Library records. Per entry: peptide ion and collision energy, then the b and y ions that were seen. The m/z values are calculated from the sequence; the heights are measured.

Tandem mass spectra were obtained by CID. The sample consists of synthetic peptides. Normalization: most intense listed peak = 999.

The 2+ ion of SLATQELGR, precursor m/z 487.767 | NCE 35
BEGIN PEAKS
  175.119;24 "y1"
  201.123;365 "b2"
  232.140;216 "y2"
  272.160;147 "b3"
  301.666;16 "y5^2"
  345.224;128 "y3"
  352.190;31 "y6^2"
  373.208;121 "b4"
  387.709;268 "y7^2"
  444.251;27 "y8^2"
  474.267;217 "y4"
  501.267;53 "b5"
  602.326;253 "y5"
  630.309;51 "b6"
  703.373;421 "y6"
  743.393;113 "b7"
  774.410;999 "y7"
  800.415;26 "b8"
  887.495;1 "y8"
END PEAKS

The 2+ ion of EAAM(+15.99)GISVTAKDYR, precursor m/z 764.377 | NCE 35
BEGIN PEAKS
  272.124;11 "b3"
  338.182;999 "y2"
  419.159;16 "b4"
  453.209;88 "y3"
  470.248;8 "y8^2"
  476.181;19 "b5"
  526.790;8 "y9^2"
  538.276;6 "b11^2"
  555.301;19 "y10^2"
  581.304;68 "y4"
  589.265;53 "b6"
  595.790;7 "b12^2"
  628.819;81 "y11^2"
  652.341;91 "y5"
  664.337;144 "y12^2"
  676.297;18 "b7"
  677.321;7 "b13^2"
  699.856;115 "y13^2"
  753.389;250 "y6"
  775.365;8 "b8"
  852.457;114 "y7"
  876.413;8 "b9"
  939.489;524 "y8"
  947.450;15 "b10"
  1052.573;50 "y9"
  1075.545;24 "b11"
  1109.595;216 "y10"
  1190.572;784 "b12"
  1256.630;22 "y11"
  1327.667;5 "y12"
  1353.635;14 "b13"
  1398.705;2 "y13"
END PEAKS

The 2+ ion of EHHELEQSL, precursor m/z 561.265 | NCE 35
BEGIN PEAKS
  219.134;335 "y2"
  267.109;57 "b2"
  347.193;136 "y3"
  388.172;29 "b6^2"
  404.168;41 "b3"
  428.214;6 "y7^2"
  452.201;428 "b7^2"
  476.235;92 "y4"
  495.717;999 "b8^2"
  533.210;83 "b4"
  589.319;20 "y5"
  646.294;232 "b5"
  718.362;20 "y6"
  775.337;269 "b6"
  855.421;68 "y7"
  903.396;413 "b7"
  990.428;30 "b8"
  992.480;2 "y8"
END PEAKS

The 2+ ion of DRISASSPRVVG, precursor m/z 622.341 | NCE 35
BEGIN PEAKS
  175.108;1 "y2"
  272.135;22 "b2"
  274.176;1 "y3"
  351.201;4 "y7^2"
  359.180;1 "b7^2"
  385.219;4 "b3"
  407.706;2 "b8^2"
  430.235;3 "y9^2"
  430.277;3 "y4"
  472.251;13 "b4"
  485.757;99 "b9^2"
  486.777;6 "y10^2"
  527.330;60 "y5"
  535.291;31 "b10^2"
  543.289;9 "b5"
  564.828;999 "y11^2"
  584.825;87 "b11^2"
  614.362;45 "y6"
  630.321;7 "b6"
  701.394;43 "y7"
  717.353;47 "b7"
  772.431;34 "y8"
  814.405;3 "b8"
  859.463;86 "y9"
  970.506;1 "b9"
  972.547;84 "y10"
  1069.575;4 "b10"
END PEAKS

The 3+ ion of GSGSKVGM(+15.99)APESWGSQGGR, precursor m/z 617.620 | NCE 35
BEGIN PEAKS
  175.119;6 "y1"
  202.082;3 "b3"
  209.108;4 "b5^2"
  209.114;4 "y4^2"
  232.140;16 "y2"
  281.141;8 "y6^2"
  287.153;10 "b7^2"
  289.114;100 "b4"
  289.162;100 "y3"
  374.180;145 "y7^2"
  396.189;39 "b9^2"
  417.209;256 "b5"
  417.220;256 "y4"
  417.696;256 "y8^2"
  444.716;36 "b10^2"
  482.218;38 "y9^2"
  504.252;221 "y5"
  509.237;133 "b11^2"
  516.278;148 "b6"
  530.744;495 "y10^2"
  561.274;999 "y6"
  566.263;222 "y11^2"
  573.299;249 "b7"
  639.780;25 "y12^2"
  645.793;314 "b13^2"
  668.291;109 "y13^2"
  674.304;111 "b14^2"
  717.820;204 "b15^2"
  717.825;204 "y14^2"
  720.334;144 "b8"
  747.353;534 "y7"
  781.849;105 "b16^2"
  781.873;105 "y15^2"
  791.372;413 "b9"
  810.360;42 "b17^2"
  825.389;114 "y16^2"
  834.385;261 "y8"
  838.870;36 "b18^2"
  853.899;191 "y17^2"
  888.424;10 "b10"
  963.428;58 "y9"
  1017.467;105 "b11"
  1060.481;95 "y10"
  1104.499;100 "b12"
  1131.518;6 "y11"
  1278.553;1 "y12"
  1290.578;2 "b13"
  1335.575;2 "y13"
  1347.600;2 "b14"
END PEAKS